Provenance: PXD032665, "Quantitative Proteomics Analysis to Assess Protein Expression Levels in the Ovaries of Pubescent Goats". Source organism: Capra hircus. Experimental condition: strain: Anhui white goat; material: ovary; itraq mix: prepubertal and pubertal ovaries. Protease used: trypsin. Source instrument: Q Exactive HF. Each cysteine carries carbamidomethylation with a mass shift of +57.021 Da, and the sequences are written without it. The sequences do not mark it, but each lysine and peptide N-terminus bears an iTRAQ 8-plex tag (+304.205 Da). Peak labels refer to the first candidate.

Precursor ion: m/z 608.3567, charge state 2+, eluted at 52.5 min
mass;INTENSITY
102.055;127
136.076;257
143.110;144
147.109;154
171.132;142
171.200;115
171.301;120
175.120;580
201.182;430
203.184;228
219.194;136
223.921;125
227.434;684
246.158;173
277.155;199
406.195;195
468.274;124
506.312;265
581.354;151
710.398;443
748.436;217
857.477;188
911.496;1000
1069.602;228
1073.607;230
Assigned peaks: 175.120: y1, 246.158: y2, 506.312: y4, 748.436: y6, 468.274: b1, 581.354: b2, 710.398: b3, 857.477: b4, 102.055: Imm-E, 136.076: Imm-Y
Proposed peptide: YLEFLAR [very high, 99%]
Modified residues: only the fixed ones
Mass error: +1.8 ppm
Bonds covered: 6 of 6
Source protein: Acireductone dioxygenase (ADI1, A0A8C2R064)
Position in protein: 179-185
Order not fixed by the main ion series: none